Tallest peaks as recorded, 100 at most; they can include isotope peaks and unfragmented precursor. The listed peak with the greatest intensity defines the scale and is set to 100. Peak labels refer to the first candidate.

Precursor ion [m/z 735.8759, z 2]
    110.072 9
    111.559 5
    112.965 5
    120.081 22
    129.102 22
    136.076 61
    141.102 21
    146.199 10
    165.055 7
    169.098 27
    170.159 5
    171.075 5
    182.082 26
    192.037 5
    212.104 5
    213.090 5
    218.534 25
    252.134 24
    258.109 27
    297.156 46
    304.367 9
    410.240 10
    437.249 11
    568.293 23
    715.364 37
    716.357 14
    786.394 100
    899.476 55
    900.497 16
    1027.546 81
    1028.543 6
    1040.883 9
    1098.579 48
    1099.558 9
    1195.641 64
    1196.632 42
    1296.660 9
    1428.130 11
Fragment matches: 182.082 y1, 437.249 y3, 568.293 y4, 715.364 y5, 786.394 y6, 899.476 y7, 1027.546 y8, 1098.579 y9, 1195.641 y10, 1296.660 y11, 258.109 b3-H2O, 141.102 internal PA-CO, 169.098 internal PA, 297.156 internal PAQ, 410.240 internal PAQL, 120.081 immonium F, 136.076 immonium Y, 1028.543 y8 iso1
Sequence: SSTPAQLAFMRVY
Confidence: secure
Modified residues: none | Formula: C66H103N17O19S | Mass error: +2.4 ppm | Matched intensity: 74% | Cleavages seen: 10 of 12 | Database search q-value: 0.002

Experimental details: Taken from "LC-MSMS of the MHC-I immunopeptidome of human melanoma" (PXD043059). The origin of the sample is Homo sapiens. Recorded for this sample: extract: MHC class I immunoprecipitated peptides. Prep note: protease digestion skipped. Tandem mass spectra were obtained on orbitrap.